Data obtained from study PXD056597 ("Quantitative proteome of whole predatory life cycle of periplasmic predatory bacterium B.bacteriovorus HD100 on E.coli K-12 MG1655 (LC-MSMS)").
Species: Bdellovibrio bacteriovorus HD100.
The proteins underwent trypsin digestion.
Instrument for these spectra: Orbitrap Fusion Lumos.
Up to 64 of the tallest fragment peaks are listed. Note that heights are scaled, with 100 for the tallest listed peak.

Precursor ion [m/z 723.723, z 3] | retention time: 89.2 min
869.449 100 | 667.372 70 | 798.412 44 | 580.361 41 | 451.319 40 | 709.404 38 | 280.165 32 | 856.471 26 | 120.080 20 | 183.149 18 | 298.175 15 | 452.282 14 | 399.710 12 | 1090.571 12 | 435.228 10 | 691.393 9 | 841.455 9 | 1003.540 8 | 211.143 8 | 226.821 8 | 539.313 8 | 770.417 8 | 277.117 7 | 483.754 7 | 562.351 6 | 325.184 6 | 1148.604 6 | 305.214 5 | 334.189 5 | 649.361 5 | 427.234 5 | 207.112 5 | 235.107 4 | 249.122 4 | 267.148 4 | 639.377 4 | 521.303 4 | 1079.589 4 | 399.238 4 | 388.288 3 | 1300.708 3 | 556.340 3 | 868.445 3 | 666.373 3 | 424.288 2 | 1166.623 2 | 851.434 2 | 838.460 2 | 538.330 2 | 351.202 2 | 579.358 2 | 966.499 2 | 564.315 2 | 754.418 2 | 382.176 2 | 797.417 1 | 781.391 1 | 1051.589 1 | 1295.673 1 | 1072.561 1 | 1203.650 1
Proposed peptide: (tmtpro)-FSQMAPISFFEEK(tmtpro) (99%)
Modifications: a TMTpro tag on the N-terminus and a TMTpro tag on K13; Monoisotopic mass: 2168.1473 Da; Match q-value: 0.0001; Protein: Fumarate hydratase class I (fumB, Q6ML67); Protein positions: 216-228; Taxon: Bdellovibrio bacteriovorus; Observed mass: 2168.147 Da
Fragment matches:
* 451.32 = y1
* 580.36 = y2
* 709.40 = y3
* 856.47 = y4
* 1003.54 = y5
* 1090.57 = y6
* 1203.65 = y7
* 1300.71 = y8
* 452.28 = b1
* 539.31 = b2
* 667.37 = b3
* 798.41 = b4
* 869.45 = b5
* 966.50 = b6
* 1079.59 = b7
* 1166.62 = b8
* 562.35 = y2-H2O
* 691.39 = y3-H2O
* 838.46 = y4-H2O
* 1072.56 = y6-H2O
* 521.30 = b2-H2O
* 649.36 = b3-H2O
* 781.39 = b4-NH3
* 851.43 = b5-H2O
* 1148.60 = b8-H2O
* 1295.67 = b9-H2O
* 424.29 = a1
* 639.38 = a3
* 770.42 = a4
* 841.46 = a5
* 1051.59 = a7
* 183.15 = int(PI-CO)
* 207.11 = int(SF-CO)
* 211.14 = int(PI)
* 235.11 = int(SF)
* 249.12 = int(FE-CO)
* 277.12 = int(FE)
* 280.17 = int(PIS-H2O)
* 298.18 = int(PIS)
* 382.18 = int(SFF)
* 120.08 = imm F
* 305.21 = whole tag